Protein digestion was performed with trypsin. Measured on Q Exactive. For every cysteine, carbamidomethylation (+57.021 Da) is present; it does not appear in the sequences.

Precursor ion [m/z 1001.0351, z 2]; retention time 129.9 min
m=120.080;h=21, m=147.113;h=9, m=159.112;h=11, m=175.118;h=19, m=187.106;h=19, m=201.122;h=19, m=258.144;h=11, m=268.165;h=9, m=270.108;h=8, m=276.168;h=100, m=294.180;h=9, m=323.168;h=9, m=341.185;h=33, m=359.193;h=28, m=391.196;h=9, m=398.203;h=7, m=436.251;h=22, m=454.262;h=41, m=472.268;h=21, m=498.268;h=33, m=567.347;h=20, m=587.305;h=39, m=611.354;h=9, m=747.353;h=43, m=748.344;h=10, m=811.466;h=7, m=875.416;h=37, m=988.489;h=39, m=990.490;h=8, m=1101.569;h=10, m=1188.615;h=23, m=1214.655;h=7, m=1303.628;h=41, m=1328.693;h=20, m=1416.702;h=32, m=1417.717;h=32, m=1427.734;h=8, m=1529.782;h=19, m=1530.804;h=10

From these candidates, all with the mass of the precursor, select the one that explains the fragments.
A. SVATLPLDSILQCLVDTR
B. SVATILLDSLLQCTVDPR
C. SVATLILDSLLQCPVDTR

Option C: SVATLILDSLLQCPVDTR. Matched b and y ions stand at 8 for A, 14 for B and 16 for C.

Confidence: 99%
Assignments: a2 = 159.112; y1 = 175.118; b2 = 187.106; internal SL = 201.122; b3 = 258.144; y2 = 276.168; b4-H2O = 341.185; b4 = 359.193; y3 = 391.196; b5-H2O = 454.262; b5 = 472.268; b6-H2O = 567.347; y5 = 587.305; y6 = 747.353; y7 = 875.416; y8 = 988.489; y9 = 1101.569; y10 = 1188.615; y11 = 1303.628; y12 = 1416.702; y12+i = 1417.717; y13 = 1529.782